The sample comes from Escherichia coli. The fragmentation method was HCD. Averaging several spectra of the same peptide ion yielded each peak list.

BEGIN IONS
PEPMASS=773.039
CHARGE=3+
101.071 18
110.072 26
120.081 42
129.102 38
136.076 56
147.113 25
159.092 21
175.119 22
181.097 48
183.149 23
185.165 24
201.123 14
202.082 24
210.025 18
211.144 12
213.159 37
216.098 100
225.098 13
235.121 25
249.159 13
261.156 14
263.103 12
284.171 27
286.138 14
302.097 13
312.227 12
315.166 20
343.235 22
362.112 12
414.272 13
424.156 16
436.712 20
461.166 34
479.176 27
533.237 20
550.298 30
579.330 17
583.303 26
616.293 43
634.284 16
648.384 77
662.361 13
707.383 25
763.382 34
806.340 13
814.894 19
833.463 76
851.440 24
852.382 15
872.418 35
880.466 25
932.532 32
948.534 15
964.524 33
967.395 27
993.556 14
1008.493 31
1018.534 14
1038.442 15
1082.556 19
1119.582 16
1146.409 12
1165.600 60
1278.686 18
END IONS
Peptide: SNC[Carbamidomethyl]LITHQ[Deamidated]PDWGSIQIQYR, 60%; alternatively SNC[Carbamidomethyl]LITHQ[Deamidated]PDWGSLQIQYR, 30%
Fragment ions (top candidate):
y1+ 175.119
y4+ 579.330
y5+ 707.383
y8+ 964.524
y13++ 814.894
b2+ 202.082
b3+ 362.112
immonium Q 101.071
immonium H 110.072
immonium Y 136.076
immonium W 159.092